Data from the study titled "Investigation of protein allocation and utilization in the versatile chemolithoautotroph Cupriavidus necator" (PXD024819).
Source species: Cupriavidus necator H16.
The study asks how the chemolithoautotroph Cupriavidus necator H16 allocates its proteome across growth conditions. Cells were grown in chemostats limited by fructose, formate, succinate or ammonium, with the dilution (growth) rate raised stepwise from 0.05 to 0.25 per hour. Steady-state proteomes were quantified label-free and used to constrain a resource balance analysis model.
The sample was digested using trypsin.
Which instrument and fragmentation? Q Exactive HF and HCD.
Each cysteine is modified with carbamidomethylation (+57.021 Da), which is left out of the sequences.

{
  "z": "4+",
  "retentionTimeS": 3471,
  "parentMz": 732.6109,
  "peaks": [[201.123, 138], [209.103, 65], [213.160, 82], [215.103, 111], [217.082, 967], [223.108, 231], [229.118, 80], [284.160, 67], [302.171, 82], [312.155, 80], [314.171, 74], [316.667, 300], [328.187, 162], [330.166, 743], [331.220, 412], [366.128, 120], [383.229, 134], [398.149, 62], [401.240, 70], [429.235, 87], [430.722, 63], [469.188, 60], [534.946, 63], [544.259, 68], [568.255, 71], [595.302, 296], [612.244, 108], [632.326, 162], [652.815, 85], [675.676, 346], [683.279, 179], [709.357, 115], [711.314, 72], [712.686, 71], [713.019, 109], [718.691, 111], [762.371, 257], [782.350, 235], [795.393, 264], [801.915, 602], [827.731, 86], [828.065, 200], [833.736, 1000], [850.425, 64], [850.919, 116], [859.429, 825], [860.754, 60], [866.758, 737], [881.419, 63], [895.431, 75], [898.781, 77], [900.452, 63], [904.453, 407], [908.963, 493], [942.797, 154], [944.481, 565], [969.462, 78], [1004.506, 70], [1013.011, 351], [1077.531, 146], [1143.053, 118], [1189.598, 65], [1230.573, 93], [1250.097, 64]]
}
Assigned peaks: y(2) at 331.220; y(4) at 632.326; y(4) 2+ at 316.667; y(6) 2+ at 430.722; y(9) at 1189.598; y(9) 2+ at 595.302; y(10) 2+ at 652.815; y(11) 2+ at 709.357; y(13) 2+ at 801.915; y(13) 3+ at 534.946; y(14) 2+ at 859.429; y(15) 2+ at 908.963; y(16) 2+ at 944.481; y(17) 2+ at 1013.011; y(17) 3+ at 675.676; y(18) 2+ at 1077.531; y(18) 3+ at 718.691; y(19) 2+ at 1143.053; y(19) 3+ at 762.371; y(20) 3+ at 795.393; y(21) 2+ at 1250.097; y(21) 3+ at 833.736; y(22) 3+ at 866.758; y(23) 3+ at 904.453; y(24) 3+ at 942.797; b(2) at 217.082; b(3) at 330.166; b(4) at 429.235; b(5) at 544.259; b(22) 3+ at 828.065; y(14)-H2O 2+ at 850.425; y(14)-NH3 2+ at 850.919; y(15)-NH3 2+ at 900.452; y(17)-NH3 2+ at 1004.506; b(3)-H2O at 312.155; a(3) at 302.171; a(4) at 401.240; internal-SI at 201.123; internal-HA at 209.103; internal-LV at 213.160; internal-VD at 215.103; internal-DL at 229.118; internal-VDV at 314.171; internal-DLV at 328.187; internal-MEH at 398.149; internal-MEHA at 469.188
Top candidate: TDLVDVMEHAVN(+0.98)GKLDSIELDWDRR [99%]
Molecular formula: C125H199N35O44S
Calculated monoisotopic mass: 2926.4131 Da
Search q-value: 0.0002
From protein: Phosphoribosylamine--glycine ligase (purD, Q0KD60)
Taxon: Cupriavidus necator
Precursor neutral mass: 2926.414 Da